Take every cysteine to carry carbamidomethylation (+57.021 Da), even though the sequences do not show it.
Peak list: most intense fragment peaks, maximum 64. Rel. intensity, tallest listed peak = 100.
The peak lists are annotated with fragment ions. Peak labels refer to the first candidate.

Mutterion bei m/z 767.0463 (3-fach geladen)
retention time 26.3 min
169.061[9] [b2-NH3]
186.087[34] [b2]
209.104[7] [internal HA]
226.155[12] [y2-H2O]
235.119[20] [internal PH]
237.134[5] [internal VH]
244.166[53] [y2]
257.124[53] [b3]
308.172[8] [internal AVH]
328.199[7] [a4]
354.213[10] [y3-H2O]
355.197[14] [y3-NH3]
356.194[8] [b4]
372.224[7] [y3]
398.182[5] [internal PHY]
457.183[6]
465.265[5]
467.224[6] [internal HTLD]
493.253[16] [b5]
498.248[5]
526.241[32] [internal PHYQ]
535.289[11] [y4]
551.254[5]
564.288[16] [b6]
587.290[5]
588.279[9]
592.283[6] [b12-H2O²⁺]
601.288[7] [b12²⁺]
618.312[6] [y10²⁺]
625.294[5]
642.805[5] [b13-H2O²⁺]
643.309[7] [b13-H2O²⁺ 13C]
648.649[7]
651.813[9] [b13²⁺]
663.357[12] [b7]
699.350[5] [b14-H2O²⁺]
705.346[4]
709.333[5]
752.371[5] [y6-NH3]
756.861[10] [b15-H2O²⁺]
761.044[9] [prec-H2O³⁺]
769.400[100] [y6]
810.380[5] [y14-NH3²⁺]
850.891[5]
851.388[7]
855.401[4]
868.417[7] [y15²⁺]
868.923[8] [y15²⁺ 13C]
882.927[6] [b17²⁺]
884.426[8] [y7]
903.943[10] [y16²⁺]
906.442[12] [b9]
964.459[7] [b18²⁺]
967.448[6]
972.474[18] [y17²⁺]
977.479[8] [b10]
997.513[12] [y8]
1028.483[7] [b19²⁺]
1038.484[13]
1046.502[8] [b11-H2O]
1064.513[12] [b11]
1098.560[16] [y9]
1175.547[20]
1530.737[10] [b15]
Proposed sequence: GQAVHAVQDASHTLDPHYQPK (99%)
Precursor mass error: +1.3 ppm
Share of listed intensity explained: 86%
Bonds covered: 16 of 20

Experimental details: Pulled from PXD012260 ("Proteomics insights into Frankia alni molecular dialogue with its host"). The sample analysed here came from Frankia alni ACN14a. Conditions of this sample: strain: ACN14a. Cleaved with trypsin. MS/MS acquired on Q Exactive.